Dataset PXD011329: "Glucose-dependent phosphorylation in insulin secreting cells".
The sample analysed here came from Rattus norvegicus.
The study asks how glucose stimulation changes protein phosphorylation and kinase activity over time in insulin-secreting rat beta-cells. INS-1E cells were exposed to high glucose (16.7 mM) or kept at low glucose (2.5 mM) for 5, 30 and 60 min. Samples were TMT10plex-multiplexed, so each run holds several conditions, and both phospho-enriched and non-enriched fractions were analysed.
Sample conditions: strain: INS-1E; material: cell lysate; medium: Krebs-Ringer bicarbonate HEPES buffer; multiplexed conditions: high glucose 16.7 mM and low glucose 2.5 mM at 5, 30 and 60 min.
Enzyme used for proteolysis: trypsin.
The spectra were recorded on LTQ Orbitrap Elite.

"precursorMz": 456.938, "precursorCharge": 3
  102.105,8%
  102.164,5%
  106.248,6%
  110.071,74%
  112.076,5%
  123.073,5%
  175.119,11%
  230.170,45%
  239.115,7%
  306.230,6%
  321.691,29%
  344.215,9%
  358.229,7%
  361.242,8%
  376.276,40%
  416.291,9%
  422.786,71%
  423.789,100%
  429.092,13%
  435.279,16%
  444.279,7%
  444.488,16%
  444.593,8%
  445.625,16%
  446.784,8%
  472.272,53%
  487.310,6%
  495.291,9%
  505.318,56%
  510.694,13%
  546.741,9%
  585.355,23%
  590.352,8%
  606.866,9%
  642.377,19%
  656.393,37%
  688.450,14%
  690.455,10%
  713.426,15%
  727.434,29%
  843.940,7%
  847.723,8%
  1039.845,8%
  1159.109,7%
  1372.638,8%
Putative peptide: [TMT6plex]-NQIAAHEK[TMT6plex] 99%
Intensity explained: 48%
Cleavages seen: 7 of 7
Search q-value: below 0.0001
From protein: MIA SH3 domain ER export factor 3 (Mia3, A0ABK0LMS4)
Location: 1655-1662
Precursor neutral mass: 1367.792 Da
Residues whose order the peaks leave open: none
Annotated peaks: imm. H = 110.071, tag ion = 230.170, y3²⁺ = 321.691, b1 = 344.215, y1 = 376.276, a2 = 444.279, b2 = 472.272, y2-H2O = 487.310, y2 = 505.318, b3 = 585.355, y3 = 642.377, b4 = 656.393, b5 = 727.434